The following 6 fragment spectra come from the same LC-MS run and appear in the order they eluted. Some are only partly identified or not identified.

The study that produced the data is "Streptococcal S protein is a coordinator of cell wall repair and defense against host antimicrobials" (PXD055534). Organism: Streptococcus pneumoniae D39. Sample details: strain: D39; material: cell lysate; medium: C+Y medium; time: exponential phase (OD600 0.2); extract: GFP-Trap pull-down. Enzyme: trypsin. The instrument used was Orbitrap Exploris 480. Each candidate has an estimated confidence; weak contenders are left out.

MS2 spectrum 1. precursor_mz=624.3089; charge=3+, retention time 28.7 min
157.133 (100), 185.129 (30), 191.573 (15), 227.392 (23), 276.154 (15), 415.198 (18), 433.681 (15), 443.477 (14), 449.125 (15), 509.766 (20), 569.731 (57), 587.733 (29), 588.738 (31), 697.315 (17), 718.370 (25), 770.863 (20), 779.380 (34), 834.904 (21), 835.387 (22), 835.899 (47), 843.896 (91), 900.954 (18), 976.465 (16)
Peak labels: 157.133 a2+; 843.896 y14++; 779.380 y13++; 185.129 b2+; 718.370 y6+; 835.387 y14-NH3++; 834.904 y14-H2O++; 770.863 y13-NH3++; 415.198 y7-H2O++; 976.465 y8+; 276.154 y2+
Leading candidate: ALEERPAQEEGQKEEK, probability 90%
Modified residues: none
Elemental formula: C77H127N23O31
Mass error: -1.0 ppm
Bond coverage: 5 of 15
Measured neutral mass: 1869.905 Da

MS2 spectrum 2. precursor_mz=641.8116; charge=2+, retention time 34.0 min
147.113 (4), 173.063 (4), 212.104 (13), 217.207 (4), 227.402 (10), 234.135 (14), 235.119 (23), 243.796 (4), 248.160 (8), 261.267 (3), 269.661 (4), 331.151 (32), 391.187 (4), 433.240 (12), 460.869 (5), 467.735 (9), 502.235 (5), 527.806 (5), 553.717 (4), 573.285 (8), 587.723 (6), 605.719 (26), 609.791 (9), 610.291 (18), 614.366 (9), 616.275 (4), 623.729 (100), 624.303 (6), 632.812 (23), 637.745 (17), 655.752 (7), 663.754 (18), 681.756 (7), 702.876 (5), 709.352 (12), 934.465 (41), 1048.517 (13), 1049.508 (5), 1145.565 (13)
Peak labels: 934.465 y8+; 331.151 b3-H2O+; 235.119 b2+; 632.812 precursor-H2O++; 1145.565 y10+; 1048.517 y9+; 709.352 y6+; 433.240 y4+; 467.735 y8++; 573.285 y10++; 248.160 y2+; 147.113 y1+
Leading candidate: HPNPQFEGQTK, probability 99%
Modified residues: none
Elemental formula: C56H83N17O18
Mass error: -1.2 ppm
Bond coverage: 7 of 10
Measured neutral mass: 1281.609 Da

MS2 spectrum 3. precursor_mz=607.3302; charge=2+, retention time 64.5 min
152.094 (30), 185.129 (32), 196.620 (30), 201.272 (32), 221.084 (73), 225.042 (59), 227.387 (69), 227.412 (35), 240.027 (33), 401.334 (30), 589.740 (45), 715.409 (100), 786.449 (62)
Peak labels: 715.409 y7+; 786.449 y8+; 185.129 b2+
Leading candidate: ALDQAGLSPSVR, probability 90%
Modified residues: none
Elemental formula: C51H88N16O18
Mass error: -0.3 ppm
Bond coverage: 3 of 11
Measured neutral mass: 1212.646 Da

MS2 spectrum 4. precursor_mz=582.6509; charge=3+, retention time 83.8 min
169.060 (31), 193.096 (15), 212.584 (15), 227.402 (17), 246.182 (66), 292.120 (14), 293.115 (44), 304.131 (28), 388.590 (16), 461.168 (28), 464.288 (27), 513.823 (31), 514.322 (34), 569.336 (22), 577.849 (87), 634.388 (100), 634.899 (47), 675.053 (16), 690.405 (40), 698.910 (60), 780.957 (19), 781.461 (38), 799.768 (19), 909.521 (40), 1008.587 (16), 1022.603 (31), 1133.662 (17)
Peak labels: 634.388 y11++; 577.849 y10++; 246.182 y2+; 698.910 y12++; 293.115 YE internal; 690.405 y12-NH3++; 514.322 y9++ M+1; 513.823 y9++; 169.060 b2-H2O+; 461.168 b4-H2O+; 464.288 y8++; 569.336 y10-NH3++
Leading candidate: EGYELQVSRPEVIVK, probability 90%
Modified residues: none
Elemental formula: C78H128N20O25
Mass error: -2.9 ppm
Bond coverage: 6 of 14
Measured neutral mass: 1744.931 Da

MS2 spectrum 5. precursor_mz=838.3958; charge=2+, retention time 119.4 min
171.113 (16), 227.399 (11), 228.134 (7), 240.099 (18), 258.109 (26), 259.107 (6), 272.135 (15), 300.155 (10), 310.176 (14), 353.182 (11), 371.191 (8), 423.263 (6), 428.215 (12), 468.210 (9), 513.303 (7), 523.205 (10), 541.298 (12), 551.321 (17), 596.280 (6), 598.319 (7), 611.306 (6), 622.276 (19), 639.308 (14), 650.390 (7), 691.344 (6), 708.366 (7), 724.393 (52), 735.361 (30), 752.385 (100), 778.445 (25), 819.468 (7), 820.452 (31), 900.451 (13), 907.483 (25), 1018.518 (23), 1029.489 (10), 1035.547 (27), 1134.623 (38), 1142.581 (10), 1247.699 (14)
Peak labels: 900.451 y8+; 1029.489 y9+; 1142.581 y10+; 691.344 y12-H2O++; 259.107 b2-H2O+
Leading candidate: EFQELETFADFTAK, probability 60%
Measured neutral mass: 1674.777 Da

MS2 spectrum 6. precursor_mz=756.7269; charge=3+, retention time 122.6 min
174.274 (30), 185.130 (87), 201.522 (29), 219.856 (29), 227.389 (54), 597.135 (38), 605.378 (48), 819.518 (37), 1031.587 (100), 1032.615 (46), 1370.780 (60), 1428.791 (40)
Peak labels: 1031.587 y9+; 185.130 b2+; 1370.780 y12+; 605.378 y5+; 819.518 y7+
Leading candidate: IAVSGEM(ox)HGPELPDTIFLLGR, probability 90%
Modified residues: oxidation on M7
Elemental formula: C101H162N26O31S
Mass error: -1.4 ppm
Bond coverage: 5 of 20
Measured neutral mass: 2267.159 Da